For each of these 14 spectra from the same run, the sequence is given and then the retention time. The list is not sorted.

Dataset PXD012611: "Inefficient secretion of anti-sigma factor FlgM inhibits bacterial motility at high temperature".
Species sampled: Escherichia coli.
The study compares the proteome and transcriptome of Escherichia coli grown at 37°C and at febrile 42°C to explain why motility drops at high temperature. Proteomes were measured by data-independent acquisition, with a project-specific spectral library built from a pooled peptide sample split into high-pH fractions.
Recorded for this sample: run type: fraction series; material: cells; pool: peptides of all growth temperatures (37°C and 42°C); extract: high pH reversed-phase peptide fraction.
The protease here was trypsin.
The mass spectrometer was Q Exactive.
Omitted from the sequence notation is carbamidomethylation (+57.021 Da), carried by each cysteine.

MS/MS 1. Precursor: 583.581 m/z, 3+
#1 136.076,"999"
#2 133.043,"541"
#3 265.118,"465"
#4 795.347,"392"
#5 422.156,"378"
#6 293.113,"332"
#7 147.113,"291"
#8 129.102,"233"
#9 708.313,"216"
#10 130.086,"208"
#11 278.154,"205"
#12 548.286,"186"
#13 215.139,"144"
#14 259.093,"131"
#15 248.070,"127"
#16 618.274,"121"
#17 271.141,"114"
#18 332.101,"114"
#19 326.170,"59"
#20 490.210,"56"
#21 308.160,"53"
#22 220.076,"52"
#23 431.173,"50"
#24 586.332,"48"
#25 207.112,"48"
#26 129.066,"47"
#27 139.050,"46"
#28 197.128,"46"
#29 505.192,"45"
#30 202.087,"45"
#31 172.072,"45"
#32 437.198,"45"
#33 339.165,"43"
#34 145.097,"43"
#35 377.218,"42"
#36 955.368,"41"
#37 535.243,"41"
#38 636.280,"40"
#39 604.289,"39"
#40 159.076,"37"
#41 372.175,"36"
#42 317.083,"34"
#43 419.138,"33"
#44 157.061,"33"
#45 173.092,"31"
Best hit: YEEITASCSCGNVMK (confidence 0.99)
Fragment annotation:
mz,ion
147.113,y1
278.154,y2
377.218,y3
548.286,y5
708.313,y6
795.347,y7
955.368,y8
293.113,b2
422.156,b3
535.243,b4
636.280,b5
129.102,y1-H2O
130.086,y1-NH3
618.274,b5-H2O
265.118,a2
145.097,int. TA-CO
159.076,int. AS
172.072,int. GN
173.092,int. TA
197.128,int. IT-H2O
215.139,int. IT
220.076,int. SC-CO
248.070,int. SC
259.093,int. EE
271.141,int. GNV
332.101,int. CGN
372.175,int. EEI
431.173,int. CGNV
133.043,immonium C(cam)
136.076,immonium Y
Elution time: 31.8 minutes

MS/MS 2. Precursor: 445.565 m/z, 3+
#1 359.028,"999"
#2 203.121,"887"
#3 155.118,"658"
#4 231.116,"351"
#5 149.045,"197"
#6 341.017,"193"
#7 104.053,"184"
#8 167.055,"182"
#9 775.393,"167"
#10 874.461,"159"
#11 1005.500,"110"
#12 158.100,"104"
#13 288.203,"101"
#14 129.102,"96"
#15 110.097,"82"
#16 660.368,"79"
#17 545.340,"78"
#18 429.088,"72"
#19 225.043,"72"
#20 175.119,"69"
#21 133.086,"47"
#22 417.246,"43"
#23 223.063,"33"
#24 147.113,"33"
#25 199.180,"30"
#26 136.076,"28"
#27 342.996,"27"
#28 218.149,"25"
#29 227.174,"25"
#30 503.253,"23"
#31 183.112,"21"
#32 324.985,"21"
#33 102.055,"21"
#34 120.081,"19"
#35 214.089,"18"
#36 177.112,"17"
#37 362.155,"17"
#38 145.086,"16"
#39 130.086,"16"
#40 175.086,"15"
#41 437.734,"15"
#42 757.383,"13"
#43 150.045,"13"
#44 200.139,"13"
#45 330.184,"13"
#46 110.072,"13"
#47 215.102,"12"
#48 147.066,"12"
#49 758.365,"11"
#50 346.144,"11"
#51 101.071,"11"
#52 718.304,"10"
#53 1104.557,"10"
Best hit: VMVMVDDKELR (confidence 0.99)
Fragment annotation:
mz,ion
175.119,y1
288.203,y2
417.246,y3
545.340,y4
660.368,y5
775.393,y6
874.461,y7
437.734,y7++
1005.500,y8
503.253,y8++
231.116,b2
330.184,b3
757.383,y6-H2O
758.365,y6-NH3
203.121,a2
215.102,int. VD
346.144,int. MVD
362.155,int. MVM
102.055,immonium E
104.053,immonium M
Elution time: 37.1 minutes

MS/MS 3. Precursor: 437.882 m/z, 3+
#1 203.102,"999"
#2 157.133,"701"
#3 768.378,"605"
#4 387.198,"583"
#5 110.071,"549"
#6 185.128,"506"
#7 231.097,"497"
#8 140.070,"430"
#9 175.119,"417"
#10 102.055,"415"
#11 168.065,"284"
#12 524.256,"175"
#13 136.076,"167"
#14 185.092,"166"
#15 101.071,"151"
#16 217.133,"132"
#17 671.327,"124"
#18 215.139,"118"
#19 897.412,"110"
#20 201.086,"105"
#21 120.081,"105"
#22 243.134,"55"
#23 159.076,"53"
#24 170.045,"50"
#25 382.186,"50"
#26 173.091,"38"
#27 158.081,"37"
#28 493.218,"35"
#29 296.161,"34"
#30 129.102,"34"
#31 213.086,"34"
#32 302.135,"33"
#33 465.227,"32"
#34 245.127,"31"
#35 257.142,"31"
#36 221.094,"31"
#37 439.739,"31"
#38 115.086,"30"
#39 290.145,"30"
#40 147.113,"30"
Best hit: TEALEPFHPDR (confidence 0.99)
Fragment annotation:
mz,ion
175.119,y1
290.145,y2
387.198,y3
524.256,y4
671.327,y5
768.378,y6
897.412,y7
231.097,b2
302.135,b3
213.086,b2-H2O
203.102,a2
157.133,int. AL-CO
173.091,int. EA-CO
185.128,int. AL
201.086,int. EA
215.139,int. LE-CO
217.133,int. PF-CO
243.134,int. LE
245.127,int. PF
382.186,int. PFH
102.055,immonium E
110.071,immonium H
120.081,immonium F
Elution time: 32.0 minutes

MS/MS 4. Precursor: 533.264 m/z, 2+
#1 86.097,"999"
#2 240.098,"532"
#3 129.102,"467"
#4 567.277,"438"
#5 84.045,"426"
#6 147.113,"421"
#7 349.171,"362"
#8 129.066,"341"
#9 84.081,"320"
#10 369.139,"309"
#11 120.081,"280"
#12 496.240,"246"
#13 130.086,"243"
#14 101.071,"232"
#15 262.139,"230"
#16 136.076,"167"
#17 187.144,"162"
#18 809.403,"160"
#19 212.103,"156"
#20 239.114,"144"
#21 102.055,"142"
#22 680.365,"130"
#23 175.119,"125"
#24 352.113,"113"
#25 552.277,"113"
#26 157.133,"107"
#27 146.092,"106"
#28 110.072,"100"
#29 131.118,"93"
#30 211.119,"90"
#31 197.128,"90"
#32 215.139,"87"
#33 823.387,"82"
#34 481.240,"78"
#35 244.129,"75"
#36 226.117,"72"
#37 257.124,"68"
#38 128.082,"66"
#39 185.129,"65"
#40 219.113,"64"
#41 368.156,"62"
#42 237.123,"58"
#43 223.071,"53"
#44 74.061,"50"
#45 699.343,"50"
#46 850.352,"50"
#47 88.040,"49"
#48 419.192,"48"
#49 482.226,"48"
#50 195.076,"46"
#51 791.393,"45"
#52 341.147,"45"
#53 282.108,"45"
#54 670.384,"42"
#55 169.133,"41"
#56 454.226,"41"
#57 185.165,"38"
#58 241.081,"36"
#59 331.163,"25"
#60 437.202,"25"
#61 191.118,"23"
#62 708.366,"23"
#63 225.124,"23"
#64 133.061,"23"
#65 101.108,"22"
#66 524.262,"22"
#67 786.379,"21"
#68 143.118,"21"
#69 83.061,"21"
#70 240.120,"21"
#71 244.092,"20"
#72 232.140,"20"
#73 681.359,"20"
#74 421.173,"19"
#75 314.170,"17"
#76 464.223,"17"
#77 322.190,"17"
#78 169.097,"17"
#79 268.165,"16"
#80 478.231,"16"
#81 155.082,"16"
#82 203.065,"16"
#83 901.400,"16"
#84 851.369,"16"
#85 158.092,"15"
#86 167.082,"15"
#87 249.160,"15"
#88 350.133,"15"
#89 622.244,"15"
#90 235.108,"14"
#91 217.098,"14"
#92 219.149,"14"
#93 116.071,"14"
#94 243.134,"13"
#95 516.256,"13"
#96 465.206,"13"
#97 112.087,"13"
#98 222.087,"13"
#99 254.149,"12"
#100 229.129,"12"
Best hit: QQEIAFSDK (confidence 0.99)
Fragment annotation:
mz,ion
147.113,y1
262.139,y2
349.171,y3
496.240,y4
567.277,y5
680.365,y6
809.403,y7
257.124,b2
129.102,y1-H2O
130.086,y1-NH3
244.129,y2-H2O
331.163,y3-H2O
478.231,y4-H2O
791.393,y7-H2O
239.114,b2-H2O
240.098,b2-NH3
368.156,b3-H2O
369.139,b3-NH3
481.240,b4-H2O
482.226,b4-NH3
552.277,b5-H2O
699.343,b6-H2O
786.379,b7-H2O
901.400,b8-H2O
101.071,a1
229.129,a2
524.262,precursor-H2O++
157.133,int. IA-CO
185.129,int. IA
191.118,int. AF-CO
203.065,int. SD
215.139,int. EI-CO
217.098,int. FS-H2O
219.113,int. AF
225.124,int. EI-H2O
235.108,int. FS
243.134,int. EI
314.170,int. EIA
350.133,int. FSD
421.173,int. AFSD
84.045,immonium E-H2O
84.081,immonium K-NH3
86.097,immonium L/I
88.040,immonium D
101.108,immonium K
102.055,immonium E
120.081,immonium F
Elution time: 25.8 minutes

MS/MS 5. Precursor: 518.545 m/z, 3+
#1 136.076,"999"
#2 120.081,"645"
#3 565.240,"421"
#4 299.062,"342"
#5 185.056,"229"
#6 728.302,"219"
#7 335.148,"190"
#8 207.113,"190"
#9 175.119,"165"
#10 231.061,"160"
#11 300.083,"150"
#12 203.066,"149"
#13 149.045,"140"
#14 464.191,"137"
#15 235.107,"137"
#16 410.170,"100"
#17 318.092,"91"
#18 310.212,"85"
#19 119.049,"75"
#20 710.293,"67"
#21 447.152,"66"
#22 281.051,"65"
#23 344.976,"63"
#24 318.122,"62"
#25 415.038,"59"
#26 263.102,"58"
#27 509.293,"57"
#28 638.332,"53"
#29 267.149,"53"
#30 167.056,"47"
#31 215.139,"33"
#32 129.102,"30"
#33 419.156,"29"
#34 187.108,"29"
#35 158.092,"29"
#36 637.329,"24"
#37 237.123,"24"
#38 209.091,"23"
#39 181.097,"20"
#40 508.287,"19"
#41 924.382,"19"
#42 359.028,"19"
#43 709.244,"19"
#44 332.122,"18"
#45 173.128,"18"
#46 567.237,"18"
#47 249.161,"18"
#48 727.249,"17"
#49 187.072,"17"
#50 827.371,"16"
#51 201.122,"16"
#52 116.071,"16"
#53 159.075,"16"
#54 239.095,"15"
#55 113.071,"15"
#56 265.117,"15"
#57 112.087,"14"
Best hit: DDSFFDVYTECR (confidence 0.99)
Fragment annotation:
mz,ion
175.119,y1
335.148,y2
464.191,y3
565.240,y4
728.302,y5
827.371,y6
231.061,b2
318.092,b3
727.249,b6
158.092,y1-NH3
318.122,y2-NH3
710.293,y5-H2O
924.382,y7-H2O
300.083,b3-H2O
447.152,b4-H2O
709.244,b6-H2O
203.066,a2
207.113,int. SF-CO
235.107,int. SF
237.123,int. YT-CO
263.102,int. FD
265.117,int. YT
410.170,int. FFD
112.087,immonium R-NH3
120.081,immonium F
136.076,immonium Y
Elution time: 62.0 minutes

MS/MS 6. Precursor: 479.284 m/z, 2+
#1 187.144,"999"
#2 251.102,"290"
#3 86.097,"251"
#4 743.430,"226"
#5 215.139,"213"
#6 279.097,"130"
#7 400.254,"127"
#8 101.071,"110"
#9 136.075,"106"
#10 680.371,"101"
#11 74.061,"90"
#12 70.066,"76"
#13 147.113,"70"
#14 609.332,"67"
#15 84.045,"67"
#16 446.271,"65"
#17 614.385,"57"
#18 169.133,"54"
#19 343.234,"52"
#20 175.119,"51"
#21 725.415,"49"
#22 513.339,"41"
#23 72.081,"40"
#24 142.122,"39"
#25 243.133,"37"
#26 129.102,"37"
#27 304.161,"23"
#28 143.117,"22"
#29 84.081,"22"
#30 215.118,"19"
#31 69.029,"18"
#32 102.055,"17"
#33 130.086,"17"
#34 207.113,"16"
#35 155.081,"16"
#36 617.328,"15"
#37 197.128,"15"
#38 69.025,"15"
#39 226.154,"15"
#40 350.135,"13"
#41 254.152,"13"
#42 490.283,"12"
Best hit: TIETIGPVK (confidence 0.99)
Fragment annotation:
mz,ion
147.113,y1
343.234,y3
400.254,y4
513.339,y5
614.385,y6
743.430,y7
215.139,b2
129.102,y1-H2O
130.086,y1-NH3
725.415,y7-H2O
197.128,b2-H2O
74.061,a1
187.144,a2
155.081,int. GP
243.133,int. IE
254.152,int. GPV
70.066,immonium P
72.081,immonium V
84.045,immonium E-H2O
84.081,immonium K-NH3
86.097,immonium L/I
102.055,immonium E
Another precursor seems to contribute: DYAYTIGR, charge 2, m/z 479.73; its peaks: y1 175.119, b2 279.097, b3 350.135, y4 446.271, y5 609.332, y6 680.371
Elution time: 31.3 minutes

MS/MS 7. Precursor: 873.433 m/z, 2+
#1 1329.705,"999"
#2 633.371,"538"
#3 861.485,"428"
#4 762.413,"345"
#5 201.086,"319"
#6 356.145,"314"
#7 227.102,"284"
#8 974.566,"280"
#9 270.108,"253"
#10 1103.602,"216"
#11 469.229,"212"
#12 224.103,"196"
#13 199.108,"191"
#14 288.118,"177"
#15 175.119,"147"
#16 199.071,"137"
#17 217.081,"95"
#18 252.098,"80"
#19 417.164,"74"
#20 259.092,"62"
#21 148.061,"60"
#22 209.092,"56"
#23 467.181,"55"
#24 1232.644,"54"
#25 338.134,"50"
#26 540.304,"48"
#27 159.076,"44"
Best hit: ESAEPEELVEPFLTR (confidence 0.99)
Fragment annotation:
mz,ion
175.119,y1
633.371,y5
762.413,y6
861.485,y7
974.566,y8
1103.602,y9
1232.644,y10
1329.705,y11
217.081,b2
288.118,b3
417.164,b4
199.071,b2-H2O
270.108,b3-H2O
159.076,int. SA
199.108,int. EP-CO
201.086,int. AE
209.092,int. EP-H2O
227.102,int. EP
259.092,int. EE
338.134,int. EPE-H2O
356.145,int. EPE
469.229,int. PEEL
Elution time: 71.0 minutes

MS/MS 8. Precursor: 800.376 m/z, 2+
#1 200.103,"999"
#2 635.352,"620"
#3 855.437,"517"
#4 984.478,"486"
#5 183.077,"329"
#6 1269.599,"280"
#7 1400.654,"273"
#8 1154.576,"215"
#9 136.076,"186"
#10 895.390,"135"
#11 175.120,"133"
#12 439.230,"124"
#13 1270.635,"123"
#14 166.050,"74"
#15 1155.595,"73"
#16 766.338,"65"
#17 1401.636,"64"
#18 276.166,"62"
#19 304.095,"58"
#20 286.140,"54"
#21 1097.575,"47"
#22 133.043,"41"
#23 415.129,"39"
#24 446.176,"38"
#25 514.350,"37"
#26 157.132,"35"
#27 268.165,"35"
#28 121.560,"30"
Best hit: AQMDGLEGYPVYTR (confidence 0.99)
Fragment annotation:
mz,ion
175.120,y1
276.166,y2
439.230,y3
635.352,y5
855.437,y7
984.478,y8
1097.575,y9
1154.576,y10
1269.599,y11
1400.654,y12
200.103,b2
446.176,b4
183.077,b2-NH3
286.140,int. DGL
304.095,int. MDG
136.076,immonium Y
Elution time: 47.7 minutes

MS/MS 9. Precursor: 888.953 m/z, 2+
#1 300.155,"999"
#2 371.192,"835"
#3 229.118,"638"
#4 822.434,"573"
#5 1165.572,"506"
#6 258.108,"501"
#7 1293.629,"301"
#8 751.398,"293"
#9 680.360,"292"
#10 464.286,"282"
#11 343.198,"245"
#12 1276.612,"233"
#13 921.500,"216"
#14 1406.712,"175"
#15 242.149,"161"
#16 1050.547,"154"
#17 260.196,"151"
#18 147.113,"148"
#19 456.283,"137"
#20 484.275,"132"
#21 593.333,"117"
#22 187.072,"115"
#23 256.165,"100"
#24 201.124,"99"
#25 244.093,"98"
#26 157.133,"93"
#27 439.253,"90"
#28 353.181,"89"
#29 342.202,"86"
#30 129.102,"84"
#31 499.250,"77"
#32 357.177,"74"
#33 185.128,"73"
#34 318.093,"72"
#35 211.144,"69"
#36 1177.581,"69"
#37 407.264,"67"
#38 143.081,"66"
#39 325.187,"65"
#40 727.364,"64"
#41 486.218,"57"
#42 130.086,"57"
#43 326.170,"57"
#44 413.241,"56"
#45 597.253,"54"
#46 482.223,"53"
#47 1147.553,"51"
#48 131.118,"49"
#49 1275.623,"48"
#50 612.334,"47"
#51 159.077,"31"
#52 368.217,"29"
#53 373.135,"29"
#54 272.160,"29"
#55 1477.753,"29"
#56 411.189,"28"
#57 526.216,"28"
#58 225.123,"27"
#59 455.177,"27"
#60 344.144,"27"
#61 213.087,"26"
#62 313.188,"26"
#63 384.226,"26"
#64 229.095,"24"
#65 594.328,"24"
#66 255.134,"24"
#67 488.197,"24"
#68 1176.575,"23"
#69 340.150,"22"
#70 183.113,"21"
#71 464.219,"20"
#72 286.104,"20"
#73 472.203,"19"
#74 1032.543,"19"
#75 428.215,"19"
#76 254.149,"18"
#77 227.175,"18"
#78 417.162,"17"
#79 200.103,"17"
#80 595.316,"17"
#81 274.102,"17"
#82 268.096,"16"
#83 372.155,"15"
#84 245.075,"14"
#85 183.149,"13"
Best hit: LDAALQDEVAASEGFLK (confidence 0.99)
Fragment annotation:
mz,ion
147.113,y1
260.196,y2
407.264,y3
464.286,y4
593.333,y5
680.360,y6
751.398,y7
822.434,y8
921.500,y9
1050.547,y10
1165.572,y11
1293.629,y12
1406.712,y13
1477.753,y14
229.118,b2
300.155,b3
371.192,b4
484.275,b5
612.334,b6
727.364,b7
129.102,y1-H2O
130.086,y1-NH3
1032.543,y10-H2O
1147.553,y11-H2O
1275.623,y12-H2O
1276.612,y12-NH3
353.181,b4-H2O
594.328,b6-H2O
201.124,a2
272.160,a3
343.198,a4
456.283,a5
143.081,int. AA
157.133,int. AL-CO
159.077,int. AS
185.128,int. AL
187.072,int. DA
242.149,int. LQ
244.093,int. QD
245.075,int. DE
256.165,int. AAL
258.108,int. DAA
274.102,int. SEG
313.188,int. ALQ
344.144,int. DEV
357.177,int. LQD
373.135,int. QDE
384.226,int. AALQ
428.215,int. ALQD
472.203,int. QDEV
486.218,int. LQDE
Elution time: 68.0 minutes

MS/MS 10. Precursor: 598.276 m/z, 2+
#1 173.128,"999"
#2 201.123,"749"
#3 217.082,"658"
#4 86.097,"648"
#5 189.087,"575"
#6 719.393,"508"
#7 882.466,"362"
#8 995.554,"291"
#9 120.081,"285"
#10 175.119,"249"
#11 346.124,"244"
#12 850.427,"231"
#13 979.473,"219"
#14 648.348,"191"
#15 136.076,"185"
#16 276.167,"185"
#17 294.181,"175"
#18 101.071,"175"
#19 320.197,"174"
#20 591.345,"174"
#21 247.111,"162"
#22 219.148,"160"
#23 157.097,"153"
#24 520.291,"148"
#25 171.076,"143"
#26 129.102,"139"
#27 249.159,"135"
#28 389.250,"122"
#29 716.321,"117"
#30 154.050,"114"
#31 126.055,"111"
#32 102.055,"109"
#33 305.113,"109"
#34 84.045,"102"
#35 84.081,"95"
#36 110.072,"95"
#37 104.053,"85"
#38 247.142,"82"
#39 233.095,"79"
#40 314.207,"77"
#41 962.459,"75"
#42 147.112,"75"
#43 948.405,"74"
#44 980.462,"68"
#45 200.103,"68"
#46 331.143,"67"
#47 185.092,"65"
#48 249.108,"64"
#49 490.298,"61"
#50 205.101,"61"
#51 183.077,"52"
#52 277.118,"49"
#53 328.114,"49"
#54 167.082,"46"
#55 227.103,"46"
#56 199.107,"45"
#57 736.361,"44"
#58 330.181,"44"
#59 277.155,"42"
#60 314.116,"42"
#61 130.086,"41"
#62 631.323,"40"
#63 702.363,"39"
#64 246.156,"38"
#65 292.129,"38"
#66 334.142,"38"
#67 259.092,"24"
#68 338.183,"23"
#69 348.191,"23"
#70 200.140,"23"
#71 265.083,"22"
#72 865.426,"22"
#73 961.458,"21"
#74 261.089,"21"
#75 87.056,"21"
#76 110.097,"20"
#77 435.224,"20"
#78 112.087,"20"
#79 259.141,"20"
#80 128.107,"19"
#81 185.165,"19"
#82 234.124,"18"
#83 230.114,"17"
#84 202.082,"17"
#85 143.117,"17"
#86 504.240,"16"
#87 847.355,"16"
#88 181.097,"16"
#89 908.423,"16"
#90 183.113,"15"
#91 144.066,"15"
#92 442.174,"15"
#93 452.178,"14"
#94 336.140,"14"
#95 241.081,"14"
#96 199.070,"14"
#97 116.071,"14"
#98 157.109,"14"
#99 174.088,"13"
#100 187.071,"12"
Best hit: SEEMAQMITR (confidence 0.99)
Fragment annotation:
mz,ion
175.119,y1
276.167,y2
389.250,y3
520.291,y4
648.348,y5
719.393,y6
850.427,y7
979.473,y8
217.082,b2
346.124,b3
157.109,y1-H2O
259.141,y2-NH3
631.323,y5-NH3
702.363,y6-NH3
961.458,y8-H2O
199.070,b2-H2O
328.114,b3-H2O
189.087,a2
331.143,int. MAQ
84.045,immonium E-H2O
86.097,immonium L/I
101.071,immonium Q
102.055,immonium E
104.053,immonium M
112.087,immonium R-NH3
Another precursor seems to contribute: TVIYQTTITR, charge 2, m/z 598.34; its peaks: b2 201.123, b3 314.207, y4 490.298, y5 591.345, y7 882.466, y8 995.554
Elution time: 34.1 minutes

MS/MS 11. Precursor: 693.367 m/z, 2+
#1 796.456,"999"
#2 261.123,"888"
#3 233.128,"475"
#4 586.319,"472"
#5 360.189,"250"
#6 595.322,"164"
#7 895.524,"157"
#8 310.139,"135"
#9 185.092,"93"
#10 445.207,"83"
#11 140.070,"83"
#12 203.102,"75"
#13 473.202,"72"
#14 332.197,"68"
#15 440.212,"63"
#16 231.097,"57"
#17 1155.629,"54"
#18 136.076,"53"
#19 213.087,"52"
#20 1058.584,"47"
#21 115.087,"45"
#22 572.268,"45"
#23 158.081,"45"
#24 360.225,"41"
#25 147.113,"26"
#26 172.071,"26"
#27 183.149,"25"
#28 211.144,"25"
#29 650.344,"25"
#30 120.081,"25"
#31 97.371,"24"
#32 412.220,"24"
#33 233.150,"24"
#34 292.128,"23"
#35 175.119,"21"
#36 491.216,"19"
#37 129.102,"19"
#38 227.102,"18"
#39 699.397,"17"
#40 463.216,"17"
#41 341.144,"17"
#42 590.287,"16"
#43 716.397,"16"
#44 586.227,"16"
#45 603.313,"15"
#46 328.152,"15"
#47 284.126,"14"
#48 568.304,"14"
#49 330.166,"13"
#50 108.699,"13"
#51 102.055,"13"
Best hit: ETPYVPIPEGGVK (confidence 0.99)
Fragment annotation:
mz,ion
147.113,y1
360.225,y4
586.319,y6
699.397,y7
796.456,y8
895.524,y9
1058.584,y10
1155.629,y11
231.097,b2
328.152,b3
491.216,b4
590.287,b5
129.102,y1-H2O
568.304,y6-H2O
213.087,b2-H2O
310.139,b3-H2O
473.202,b4-H2O
572.268,b5-H2O
102.055,a1
203.102,a2
463.216,a4
183.149,int. PI-CO
211.144,int. PI
227.102,int. PE
233.128,int. PY-CO
261.123,int. PY
284.126,int. PEG
341.144,int. PEGG
360.189,int. PYV
440.212,int. PEGGV
136.076,immonium Y
Elution time: 48.1 minutes

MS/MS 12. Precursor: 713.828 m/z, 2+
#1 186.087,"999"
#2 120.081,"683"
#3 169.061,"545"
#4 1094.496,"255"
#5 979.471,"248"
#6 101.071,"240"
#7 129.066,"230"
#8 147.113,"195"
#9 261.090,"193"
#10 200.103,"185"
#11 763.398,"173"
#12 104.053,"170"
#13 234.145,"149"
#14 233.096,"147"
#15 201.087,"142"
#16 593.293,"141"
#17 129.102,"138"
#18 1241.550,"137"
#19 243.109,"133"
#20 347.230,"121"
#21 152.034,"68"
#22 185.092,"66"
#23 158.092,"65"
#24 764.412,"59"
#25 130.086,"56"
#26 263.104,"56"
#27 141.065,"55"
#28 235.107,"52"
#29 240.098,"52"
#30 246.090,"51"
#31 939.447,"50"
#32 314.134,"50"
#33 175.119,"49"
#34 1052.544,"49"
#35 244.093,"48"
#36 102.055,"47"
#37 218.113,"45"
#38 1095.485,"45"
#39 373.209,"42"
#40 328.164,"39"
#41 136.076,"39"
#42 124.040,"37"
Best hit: GQFDSEGLMDLSK (confidence 0.99)
Fragment annotation:
mz,ion
147.113,y1
234.145,y2
347.230,y3
593.293,y5
763.398,y7
979.471,y9
1094.496,y10
1241.550,y11
186.087,b2
129.102,y1-H2O
130.086,y1-NH3
169.061,b2-NH3
158.092,a2
235.107,int. FD-CO
263.104,int. FD
101.071,immonium Q
102.055,immonium E
104.053,immonium M
120.081,immonium F
Elution time: 53.9 minutes

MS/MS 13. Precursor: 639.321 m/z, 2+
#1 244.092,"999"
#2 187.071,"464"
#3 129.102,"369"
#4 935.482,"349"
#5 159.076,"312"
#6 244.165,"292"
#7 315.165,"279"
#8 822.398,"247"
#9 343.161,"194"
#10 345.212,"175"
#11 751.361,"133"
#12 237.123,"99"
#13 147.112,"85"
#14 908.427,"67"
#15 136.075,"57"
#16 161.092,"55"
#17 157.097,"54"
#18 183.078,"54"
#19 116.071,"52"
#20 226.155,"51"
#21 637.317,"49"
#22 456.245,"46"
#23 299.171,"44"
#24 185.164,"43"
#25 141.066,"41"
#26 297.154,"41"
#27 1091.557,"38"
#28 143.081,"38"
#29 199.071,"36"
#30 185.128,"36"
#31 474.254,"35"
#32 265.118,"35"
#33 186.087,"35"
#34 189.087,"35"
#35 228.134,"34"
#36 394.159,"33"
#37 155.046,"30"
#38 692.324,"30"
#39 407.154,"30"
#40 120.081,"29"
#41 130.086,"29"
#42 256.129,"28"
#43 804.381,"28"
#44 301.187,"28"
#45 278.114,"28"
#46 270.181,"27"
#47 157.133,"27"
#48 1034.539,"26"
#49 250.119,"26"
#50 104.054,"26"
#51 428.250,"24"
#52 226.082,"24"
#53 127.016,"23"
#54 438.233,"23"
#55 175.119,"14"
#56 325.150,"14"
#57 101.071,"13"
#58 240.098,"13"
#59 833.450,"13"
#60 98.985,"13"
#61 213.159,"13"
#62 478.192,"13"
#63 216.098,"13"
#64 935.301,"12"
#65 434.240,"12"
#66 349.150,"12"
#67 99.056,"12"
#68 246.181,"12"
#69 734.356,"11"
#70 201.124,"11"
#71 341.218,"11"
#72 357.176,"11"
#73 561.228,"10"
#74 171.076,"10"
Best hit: DAGVLANYETPK (confidence 0.99)
Fragment annotation:
mz,ion
147.112,y1
244.165,y2
345.212,y3
474.254,y4
637.317,y5
751.361,y6
822.398,y7
935.482,y8
1034.539,y9
187.071,b2
244.092,b3
343.161,b4
456.245,b5
804.381,b8
129.102,y1-H2O
130.086,y1-NH3
226.155,y2-H2O
226.082,b3-H2O
325.150,b4-H2O
438.233,b5-H2O
159.076,a2
216.098,a3
315.165,a4
428.250,a5
157.097,int. GV
157.133,int. LA-CO
185.128,int. LA
185.164,int. VL-CO
186.087,int. AN
213.159,int. VL
228.134,int. AGV
250.119,int. NY-CO
270.181,int. GVL
278.114,int. NY
299.171,int. LAN
341.218,int. AGVL
349.150,int. ANY
394.159,int. YET
407.154,int. NYE
478.192,int. ANYE
136.075,immonium Y
Elution time: 37.5 minutes

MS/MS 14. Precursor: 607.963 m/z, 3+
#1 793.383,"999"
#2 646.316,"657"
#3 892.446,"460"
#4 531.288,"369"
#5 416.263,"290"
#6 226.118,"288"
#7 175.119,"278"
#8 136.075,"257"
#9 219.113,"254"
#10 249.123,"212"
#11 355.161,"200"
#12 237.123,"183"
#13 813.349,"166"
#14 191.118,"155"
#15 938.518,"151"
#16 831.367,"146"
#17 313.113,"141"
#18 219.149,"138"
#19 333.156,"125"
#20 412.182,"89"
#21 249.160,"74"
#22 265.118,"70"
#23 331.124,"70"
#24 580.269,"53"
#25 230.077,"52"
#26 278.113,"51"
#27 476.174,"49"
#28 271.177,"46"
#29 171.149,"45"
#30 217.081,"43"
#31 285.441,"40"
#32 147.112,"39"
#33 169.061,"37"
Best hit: FANPQEGSVVFDDQIR (confidence 0.99)
Fragment annotation:
mz,ion
175.119,y1
416.263,y3
531.288,y4
646.316,y5
793.383,y6
892.446,y7
219.113,b2
333.156,b3
831.367,b8
271.177,y2-NH3
813.349,b8-H2O
191.118,a2
226.118,int. PQ
355.161,int. PQE
412.182,int. PQEG
Elution time: 52.6 minutes